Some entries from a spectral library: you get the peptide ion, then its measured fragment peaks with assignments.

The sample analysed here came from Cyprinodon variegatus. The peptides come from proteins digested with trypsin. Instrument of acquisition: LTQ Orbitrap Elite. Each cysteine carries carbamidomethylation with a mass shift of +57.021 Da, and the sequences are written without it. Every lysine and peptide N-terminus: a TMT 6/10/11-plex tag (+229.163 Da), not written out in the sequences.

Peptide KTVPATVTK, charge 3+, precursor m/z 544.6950
105.380	2	?
107.692	2	?
110.072	2	?
141.102	4	int PA-CO
169.097	5	int PA
173.129	4	?
173.150	3	?
176.160	2	?
186.153	4	?
188.160	2	?
199.216	2	?
221.161	3	?
226.119	2	?
230.170	37	whole tag
248.147	3	?
248.182	4	?
251.248	57	?
252.134	3	int PAT-H2O
253.242	55	?
255.248	63	?
255.261	36	?
257.255	25	?
257.268	19	?
261.269	17	?
270.145	7	int PAT
276.659	3	?
293.715	2	?
294.218	12	b1++
322.746	2	?
326.193	3	?
330.244	4	?
335.737	3	b2-H2O++
341.219	2	?
344.250	6	?
372.262	5	?
376.275	17	y1
379.778	2	?
425.282	4	?
429.088	6	?
432.313	2	?
444.316	16	?
445.821	14	?
477.323	38	y2
505.365	5	?
507.331	2	?
516.349	2	?
519.840	4	b6-H2O++
527.337	2	?
529.348	2	?
530.353	3	?
533.358	6	?
547.040	2	?
552.308	2	?
558.338	2	?
559.432	9	a1
576.391	11	y3
587.429	10	b1
603.426	2	?
604.435	4	?
630.416	4	?
632.427	4	?
639.606	2	?
643.409	3	?
644.451	14	?
660.481	49	a2
677.441	17	y4
688.477	60	b2
691.408	3	?
697.148	2	?
715.525	11	?
729.371	2	?
737.974	3	?
739.479	3	?
748.478	13	y5
749.420	3	?
759.549	100	a3
787.545	43	b3
827.518	2	y6-H2O
845.529	40	y6
885.324	2	?
908.934	2	?
927.640	8	a5
944.599	3	y7
955.637	13	b5
1007.771	2	?
1028.685	6	a6
1056.673	12	b6
1130.903	2	?
1155.747	4	b7
1209.852	7	?
1281.791	3	?
1323.818	3	?
1330.787	40	?
1397.049	2	?
1475.944	21	?
1477.585	2	?
1508.518	2	?
1566.676	2	?
1631.065	19	?
1633.060	3	?
Chance of being right: 0.99

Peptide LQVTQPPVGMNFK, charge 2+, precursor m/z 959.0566
100.589	5	?
102.030	4	?
103.339	5	?
108.097	4	?
110.962	7	?
111.032	6	?
115.725	5	?
118.624	5	?
119.371	5	?
120.046	5	?
122.928	5	?
123.340	6	?
125.472	5	?
137.123	6	?
147.660	6	?
153.173	5	?
160.545	5	?
165.407	5	?
165.632	5	?
167.747	5	?
173.150	12	?
186.612	5	?
193.457	6	?
195.113	5	?
196.135	5	?
198.160	5	?
205.259	6	?
224.474	5	?
230.170	96	whole tag
251.247	55	?
254.149	9	int PVG
255.248	100	?
255.261	48	?
257.255	38	?
257.268	34	?
259.990	6	?
261.269	34	?
277.914	9	?
292.009	5	?
311.302	7	?
315.259	21	a1
332.482	6	?
333.563	6	?
343.254	40	b1
360.847	6	?
368.229	9	?
376.275	18	y1
383.885	6	?
395.974	6	?
417.195	6	?
420.823	7	?
421.573	7	?
429.088	9	?
441.763	7	?
443.317	17	a2
471.313	78	b2
480.042	6	?
542.385	12	a3
565.192	7	?
570.379	33	b3
573.708	9	?
637.386	11	y3
643.433	12	a4
653.419	8	b4-H2O
667.565	7	?
671.427	28	b4
672.142	7	?
688.451	14	?
688.881	7	?
701.047	7	?
757.469	8	?
768.423	11	y4
771.493	9	a5
773.219	7	?
799.484	34	b5
825.446	16	y5
859.556	11	?
867.393	7	?
910.029	8	?
918.922	12	?
962.499	8	?
973.609	9	?
1021.563	27	y7
1118.623	39	y8
1119.040	9	?
1146.555	8	?
1265.335	9	?
1285.132	9	?
1290.467	10	?
1410.488	10	?
1516.643	11	?
1558.513	10	?
1566.195	12	?
1802.990	13	?
1814.576	13	?
Chance of being right: 0.99

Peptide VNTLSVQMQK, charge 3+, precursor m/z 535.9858
101.070	19	imm Q
104.053	8	imm M
120.081	31	?
149.045	3	?
158.093	5	?
159.113	14	int SV-CO
167.055	12	?
167.082	13	?
173.150	3	?
175.119	19	?
184.108	4	?
186.153	3	?
187.108	6	int SV
190.097	4	?
201.123	3	int LS
214.101	3	?
215.084	3	?
228.134	4	int VQ
229.167	4	?
230.170	53	whole tag
239.095	3	?
241.153	2	?
243.080	2	?
243.665	4	?
244.158	4	y2-NH3++
251.248	60	?
253.242	52	?
255.248	88	?
255.261	51	?
257.255	34	?
257.268	33	?
260.107	3	int QM
261.269	28	?
263.663	4	?
267.149	4	?
272.176	4	?
299.062	31	?
301.244	12	a1
305.161	9	?
315.167	3	int SVQ
322.187	5	?
329.239	22	b1
344.976	7	?
359.030	4	?
363.721	3	?
372.263	4	?
372.725	5	?
373.215	4	?
376.275	53	y1
401.234	5	?
415.037	5	?
415.287	4	a2
429.089	4	?
443.281	38	b2
444.500	2	?
452.231	3	?
460.271	6	?
464.323	3	?
469.255	3	?
486.323	5	y2-H2O
487.308	26	y2-NH3
488.267	27	?
498.323	6	?
500.305	9	?
504.334	52	y2
505.842	4	?
516.334	43	a3
524.328	2	?
526.318	10	b3-H2O
544.329	100	b3
573.355	13	?
601.351	27	?
611.407	3	?
613.387	3	?
618.351	3	y3-NH3
629.417	14	a4
635.375	55	y3
639.405	4	b4-H2O
657.413	48	b4
669.373	3	?
700.453	2	?
716.449	13	a5
720.426	8	?
726.435	64	b5-H2O
744.445	71	b5
746.407	24	y4-NH3
748.418	10	?
763.432	17	y4
814.555	5	?
815.518	6	a6
825.503	5	b6-H2O
840.436	4	?
843.512	10	b6
898.455	3	?
911.473	5	?
912.473	18	?
914.482	35	?
949.531	3	y6
971.568	7	b7
1069.599	58	?
Chance of being right: 0.99

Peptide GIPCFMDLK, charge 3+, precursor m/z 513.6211
102.428	3	?
104.053	14	imm M
107.181	6	?
109.289	3	?
111.494	3	?
116.017	5	?
120.081	71	imm F
120.455	4	?
132.370	3	?
133.043	5	imm C(cam)
133.949	3	?
145.759	4	?
149.769	4	?
154.858	4	?
156.762	3	?
157.222	4	?
177.292	4	?
194.423	4	?
202.226	4	?
205.631	5	?
230.096	7	?
230.170	22	whole tag
253.242	25	?
255.249	23	?
255.261	28	?
287.192	15	b1
288.497	4	?
326.711	5	?
344.998	4	?
350.258	5	?
369.674	5	?
372.281	29	a2
376.276	31	y1
385.856	4	?
400.276	100	b2
429.089	11	?
489.360	24	y2
529.360	5	?
536.229	6	?
566.350	27	?
568.948	6	?
582.472	5	?
598.788	5	?
604.385	35	y3
613.980	5	?
629.362	16	a4
644.752	6	?
657.360	37	b4
677.143	6	?
735.423	11	y4
835.688	6	?
929.141	6	?
975.189	7	?
1098.824	10	?
1135.078	7	?
1163.026	9	?
1174.480	9	?
1257.803	7	?
1258.790	8	?
1329.321	11	?
1380.691	7	?
1399.425	9	?
1434.312	8	?
1443.872	8	?
1470.037	8	?
Chance of being right: 0.99

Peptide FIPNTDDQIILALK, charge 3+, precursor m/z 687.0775
101.071	7	imm Q
230.171	16	whole tag
251.248	20	?
255.249	38	?
255.261	17	?
376.276	33	y1
377.239	32	b1
429.088	21	?
489.360	25	y2
490.322	100	b2
560.396	48	y3
665.273	15	?
673.482	30	y4
701.416	12	b4
786.562	14	y5
1032.515	33	b7
1160.578	40	b8
Chance of being right: 0.99

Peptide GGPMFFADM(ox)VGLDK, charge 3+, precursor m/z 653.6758
102.812	5	?
113.626	6	?
116.021	4	?
120.081	99	imm F
124.290	4	?
133.086	9	?
136.076	15	?
145.505	7	?
153.832	4	?
154.499	4	?
155.045	4	?
155.118	5	?
160.486	5	?
161.718	5	?
174.838	5	?
177.494	4	?
180.327	4	?
182.045	12	?
191.118	7	?
202.435	6	?
208.482	4	?
211.937	6	?
212.103	6	?
216.480	5	?
217.205	5	?
218.537	4	?
219.113	6	?
230.171	50	whole tag
231.800	5	?
238.667	5	?
240.033	5	?
243.152	6	?
247.735	5	?
251.248	34	?
252.920	5	?
255.249	54	?
255.261	43	?
257.267	18	?
261.269	12	?
263.070	20	?
266.539	6	?
266.750	5	?
267.149	7	?
290.317	5	?
303.794	5	?
315.259	9	?
330.794	5	?
332.505	5	?
334.141	15	int FAD
343.947	5	?
344.215	19	b2
361.705	6	?
376.277	42	y1
409.067	5	?
426.746	5	?
429.089	25	?
475.261	16	?
491.302	42	y2
491.782	6	?
493.043	6	?
503.015	5	?
510.484	6	?
518.966	6	?
544.311	32	a4
551.677	6	?
563.283	7	?
571.633	7	?
572.306	100	b4
604.387	25	y3
618.422	6	?
635.475	7	?
661.408	70	y4
691.380	50	a5
709.698	7	?
714.992	6	?
718.367	8	?
719.374	98	b5
735.376	6	?
736.389	9	?
782.760	9	?
838.448	9	a6
866.442	17	b6
867.460	8	?
870.621	7	?
871.456	7	?
948.938	8	?
1014.389	10	?
1022.531	9	y7
1052.506	34	b8
1097.931	8	?
1120.281	9	?
1121.046	10	?
1139.279	8	?
1160.336	8	?
1200.720	13	?
1276.436	10	?
1483.104	9	?
1567.497	9	?
1758.238	10	?
1857.479	11	?
Chance of being right: 0.99